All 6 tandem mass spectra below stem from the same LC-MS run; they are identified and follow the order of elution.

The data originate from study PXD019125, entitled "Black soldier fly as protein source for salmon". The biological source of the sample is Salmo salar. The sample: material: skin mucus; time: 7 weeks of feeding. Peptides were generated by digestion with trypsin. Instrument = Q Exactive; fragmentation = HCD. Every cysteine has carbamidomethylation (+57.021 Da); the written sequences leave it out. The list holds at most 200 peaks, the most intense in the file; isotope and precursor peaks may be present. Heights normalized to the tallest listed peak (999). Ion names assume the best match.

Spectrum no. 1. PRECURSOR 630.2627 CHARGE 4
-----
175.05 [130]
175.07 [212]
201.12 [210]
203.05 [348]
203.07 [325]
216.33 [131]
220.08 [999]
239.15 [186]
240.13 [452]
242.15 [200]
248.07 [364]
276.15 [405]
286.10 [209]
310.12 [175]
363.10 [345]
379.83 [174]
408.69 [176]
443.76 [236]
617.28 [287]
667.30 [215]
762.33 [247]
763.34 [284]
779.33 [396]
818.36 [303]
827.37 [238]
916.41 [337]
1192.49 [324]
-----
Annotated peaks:
| m/z | ion |
|---|---|
| 276.15 | y_2 +KE |
| 779.33 | y_6 |
| 916.41 | y_7 +H |
| 762.33 | y_12^2+ |
| 248.07 | b_2 +CS |
| 363.10 | b_3 +D |
| 818.36 | y_13-NH3^2+ |
| 220.08 | a_2 |
| 175.07 | SD-CO internal |
| 203.07 | SD internal |
Assignment: CSDSTSDLEKACTFHSCQQKE
Match confidence: strong, 90%
Alternative assignments: n/a
PTMs: only the fixed ones | Molecular formula: C99H156N30O41S3 | Error: +0.4 ppm | Cleavages seen: 6 of 20 | Order taken from the database: C1-S2, S4-E9, K10-F14, S16-Q19, K20-E21

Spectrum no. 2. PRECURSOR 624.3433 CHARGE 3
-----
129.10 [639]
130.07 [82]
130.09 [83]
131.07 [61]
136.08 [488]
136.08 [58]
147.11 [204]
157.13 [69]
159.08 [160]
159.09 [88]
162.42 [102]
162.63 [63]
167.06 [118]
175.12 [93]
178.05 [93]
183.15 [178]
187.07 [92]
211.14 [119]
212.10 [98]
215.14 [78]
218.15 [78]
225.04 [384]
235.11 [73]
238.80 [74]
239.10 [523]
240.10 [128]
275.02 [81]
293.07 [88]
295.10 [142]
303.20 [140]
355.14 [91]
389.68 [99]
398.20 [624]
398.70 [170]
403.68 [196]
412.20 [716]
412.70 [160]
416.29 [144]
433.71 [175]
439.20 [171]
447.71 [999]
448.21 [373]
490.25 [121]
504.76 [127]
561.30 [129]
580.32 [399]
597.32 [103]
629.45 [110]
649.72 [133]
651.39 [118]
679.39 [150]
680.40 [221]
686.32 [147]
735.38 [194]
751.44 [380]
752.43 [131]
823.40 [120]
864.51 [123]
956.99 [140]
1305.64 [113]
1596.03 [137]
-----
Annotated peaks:
| m/z | ion |
|---|---|
| 147.11 | y_1 +K |
| 303.20 | y_3 +GV |
| 416.29 | y_4 +L |
| 680.40 | y_6 +YT |
| 751.44 | y_7 +A |
| 686.32 | b_6 |
| 412.20 | b_7^2+ +H |
| 447.71 | b_8^2+ +A |
| 129.10 | y_1-H2O |
| 130.09 | y_1-NH3 |
| 403.68 | b_7-NH3^2+ |
| 439.20 | b_8-NH3^2+ |
| 136.08 | Y immonium |
| 412.70 | b_7^2+ 13C |
| 448.21 | b_8^2+ 13C |
| 752.43 | y_7 13C |
Assignment: NGQTREHALLAYTLGVK
Match confidence: very strong, 99%
Alternative assignments: n/a
PTMs: none | Molecular formula: C82H135N25O25 | Error: +1.1 ppm | Cleavages seen: 8 of 16 | Order taken from the database: N1-E6, Y12-T13, G15-V16

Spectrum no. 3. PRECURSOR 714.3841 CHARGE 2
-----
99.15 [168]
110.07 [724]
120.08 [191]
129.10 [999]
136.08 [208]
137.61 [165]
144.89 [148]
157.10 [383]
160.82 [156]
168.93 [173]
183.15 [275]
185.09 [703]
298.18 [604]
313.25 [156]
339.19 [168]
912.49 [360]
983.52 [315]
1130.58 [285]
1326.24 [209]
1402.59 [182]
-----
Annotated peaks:
| m/z | ion |
|---|---|
| 912.49 | y_9 |
| 983.52 | y_10 +A |
| 1130.58 | y_11 +F |
| 185.09 | b_2 +SP |
| 298.18 | b_3 +L |
| 129.10 | y_1-H2O |
| 157.10 | a_2 |
| 110.07 | H immonium |
| 120.08 | F immonium |
Assignment: SPLFASGLHLSGNK
Match confidence: strong, 90%
Alternative assignments: n/a
PTMs: none | Molecular formula: C64H102N18O19 | Error: -2.3 ppm | Cleavages seen: 4 of 13 | Order taken from the database: S1-P2, S6-K14

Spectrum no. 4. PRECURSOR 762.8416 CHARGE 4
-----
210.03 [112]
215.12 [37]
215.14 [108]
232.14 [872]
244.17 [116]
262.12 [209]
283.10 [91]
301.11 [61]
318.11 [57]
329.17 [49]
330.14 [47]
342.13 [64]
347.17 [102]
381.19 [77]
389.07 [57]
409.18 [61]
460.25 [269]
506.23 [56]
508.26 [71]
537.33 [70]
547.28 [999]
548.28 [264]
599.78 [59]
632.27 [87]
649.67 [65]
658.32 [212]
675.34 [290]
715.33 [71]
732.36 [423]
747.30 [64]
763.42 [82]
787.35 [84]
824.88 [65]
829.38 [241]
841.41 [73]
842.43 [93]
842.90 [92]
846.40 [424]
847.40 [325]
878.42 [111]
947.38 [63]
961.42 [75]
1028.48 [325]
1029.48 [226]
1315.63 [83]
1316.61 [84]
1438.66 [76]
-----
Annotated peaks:
| m/z | ion |
|---|---|
| 232.14 | y_2 +GR |
| 347.17 | y_3 +D |
| 460.25 | y_4 +L |
| 547.28 | y_5 +S |
| 675.34 | y_6 +Q |
| 732.36 | y_7 +G |
| 846.40 | y_8 +N |
| 262.12 | b_3 +GFG |
| 409.18 | b_4 +F |
| 1028.48 | b_9 |
| 330.14 | y_3-NH3 |
| 329.17 | y_6-H2O^2+ |
| 715.33 | y_7-NH3 |
| 829.38 | y_8-NH3 |
| 506.23 | b_9-NH3^2+ |
| 381.19 | a_4 |
| 318.11 | DAM internal |
| 342.13 | PED internal |
| 548.28 | y_5 13C |
| 847.40 | y_8 13C |
| 1029.48 | b_9 13C |
Assignment: GFGFVKYDNPEDAKDAMDAMNGQSLDGR
Match confidence: strong, 90%
Alternative assignments: n/a
PTMs: none | Molecular formula: C129H194N36O46S2 | Error: -0.5 ppm | Cleavages seen: 10 of 27 | Order taken from the database: G1-G3, V5-N9, P10-M20, G27-R28

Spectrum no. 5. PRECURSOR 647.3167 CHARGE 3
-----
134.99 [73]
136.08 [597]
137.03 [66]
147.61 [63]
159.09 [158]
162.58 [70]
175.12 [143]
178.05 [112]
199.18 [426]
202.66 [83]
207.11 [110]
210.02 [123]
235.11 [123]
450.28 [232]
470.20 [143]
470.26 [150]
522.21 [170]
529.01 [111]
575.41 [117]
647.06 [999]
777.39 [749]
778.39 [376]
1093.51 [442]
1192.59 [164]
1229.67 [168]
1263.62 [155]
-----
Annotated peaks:
| m/z | ion |
|---|---|
| 175.12 | y_1 +R |
| 450.28 | y_3 +KF |
| 777.39 | y_6 +PDD |
| 1093.51 | y_9 +CGV |
| 1263.62 | y_11 +AV |
| 199.18 | a_2 |
| 778.39 | y_6 13C |
Assignment: ILDGMFAVCGVPDDKFR
Match confidence: strong, 90%
Alternative assignments: n/a
PTMs: only the fixed ones | Molecular formula: C86H134N22O25S2 | Error: -2.5 ppm | Cleavages seen: 5 of 16 | Source protein: histidine--tRNA ligase (hars, A0A1S3STX0) | Order taken from the database: I1-F6, A7-V8, C9-V11, P12-D14, K15-F16

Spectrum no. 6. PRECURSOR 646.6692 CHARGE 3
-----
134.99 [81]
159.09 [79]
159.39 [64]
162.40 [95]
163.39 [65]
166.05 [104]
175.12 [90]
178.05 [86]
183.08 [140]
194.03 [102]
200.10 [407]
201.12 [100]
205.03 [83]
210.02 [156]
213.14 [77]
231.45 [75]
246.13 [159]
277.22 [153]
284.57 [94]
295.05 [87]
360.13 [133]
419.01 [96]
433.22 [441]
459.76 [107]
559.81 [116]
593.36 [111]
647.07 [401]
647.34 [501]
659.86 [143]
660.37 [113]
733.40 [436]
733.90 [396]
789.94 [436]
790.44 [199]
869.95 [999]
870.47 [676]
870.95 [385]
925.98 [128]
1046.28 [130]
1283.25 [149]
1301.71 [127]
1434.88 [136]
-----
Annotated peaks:
| m/z | ion |
|---|---|
| 175.12 | y_1 +R |
| 459.76 | y_7^2+ |
| 559.81 | y_9^2+ +AE |
| 659.86 | y_11^2+ +SL |
| 733.40 | y_12^2+ +F |
| 789.94 | y_13^2+ +L |
| 869.95 | y_14^2+ +C |
| 200.10 | b_2 +AQ |
| 360.13 | b_3 +C |
| 1301.71 | y_11-NH3 |
| 183.08 | b_2-NH3 |
| 201.12 | SL internal |
| 733.90 | y_12^2+ 13C |
| 790.44 | y_13^2+ 13C |
Assignment: AQCLFSLAETLELMRR
Match confidence: strong, 90%
Alternative assignments: n/a
PTMs: only the fixed ones | Molecular formula: C83H140N24O25S2 | Error: -0.3 ppm | Cleavages seen: 7 of 15 | Source protein: Aldehyde dehydrogenase family 16 member A1 (aldh16a1, A0A1S3R7N3) | Order taken from the database: A1-Q2, S6-L7, A8-E9, T10-R15